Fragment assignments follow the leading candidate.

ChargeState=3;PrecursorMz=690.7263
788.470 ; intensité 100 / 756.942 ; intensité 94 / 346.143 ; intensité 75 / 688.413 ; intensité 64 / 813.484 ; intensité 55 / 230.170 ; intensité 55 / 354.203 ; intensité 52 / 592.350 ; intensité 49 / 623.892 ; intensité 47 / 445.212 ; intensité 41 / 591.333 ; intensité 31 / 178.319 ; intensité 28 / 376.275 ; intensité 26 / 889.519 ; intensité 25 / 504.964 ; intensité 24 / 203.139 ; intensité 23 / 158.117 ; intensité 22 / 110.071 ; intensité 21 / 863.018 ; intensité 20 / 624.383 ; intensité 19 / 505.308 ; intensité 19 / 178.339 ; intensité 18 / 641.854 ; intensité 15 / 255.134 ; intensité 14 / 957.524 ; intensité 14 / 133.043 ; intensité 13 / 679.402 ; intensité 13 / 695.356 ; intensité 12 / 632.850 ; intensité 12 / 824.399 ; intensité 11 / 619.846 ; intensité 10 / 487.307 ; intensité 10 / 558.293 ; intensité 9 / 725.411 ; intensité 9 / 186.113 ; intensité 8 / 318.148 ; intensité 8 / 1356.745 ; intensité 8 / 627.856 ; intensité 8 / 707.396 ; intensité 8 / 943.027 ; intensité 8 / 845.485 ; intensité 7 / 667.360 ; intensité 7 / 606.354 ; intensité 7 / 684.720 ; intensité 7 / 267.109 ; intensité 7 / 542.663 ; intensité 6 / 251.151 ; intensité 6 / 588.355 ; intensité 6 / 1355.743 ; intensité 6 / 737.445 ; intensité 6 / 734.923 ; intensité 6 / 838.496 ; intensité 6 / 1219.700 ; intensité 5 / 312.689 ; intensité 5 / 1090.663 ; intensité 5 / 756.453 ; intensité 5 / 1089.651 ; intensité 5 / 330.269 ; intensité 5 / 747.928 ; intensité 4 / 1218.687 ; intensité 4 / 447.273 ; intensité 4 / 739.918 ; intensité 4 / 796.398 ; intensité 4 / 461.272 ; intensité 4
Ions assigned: y1 +K(tmt) 376.275, y2 +E 505.308, y3 +S 592.350, y5 +PV 788.470, y6 +T 889.519, y7 +K(lac) 1089.651, y8 +E 1218.687, y9 +H 1355.743, y10(2+) +L 734.923, b7(2+) 591.333, b8(2+) +T 641.854, b10(2+) +PV 739.918, y2-H2O 487.307, b8-H2O(2+) 632.850, precursor-H2O(3+) 684.720, H immonium 110.071, C(cam) immonium 133.043, cleaved tag 230.170, y7 13C 1090.663, y8 13C 1219.700, y9 13C 1356.745
Best candidate: (tmt)-LC(cam)VLHEK(lac)TPVSEK(tmt) (favoured)

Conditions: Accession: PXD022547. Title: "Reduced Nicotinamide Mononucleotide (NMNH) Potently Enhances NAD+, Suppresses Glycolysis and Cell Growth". Biological source: Homo sapiens. The sample: material: cultured cells. Protease used: trypsin. Instrument and fragmentation method: Orbitrap Fusion Lumos, HCD.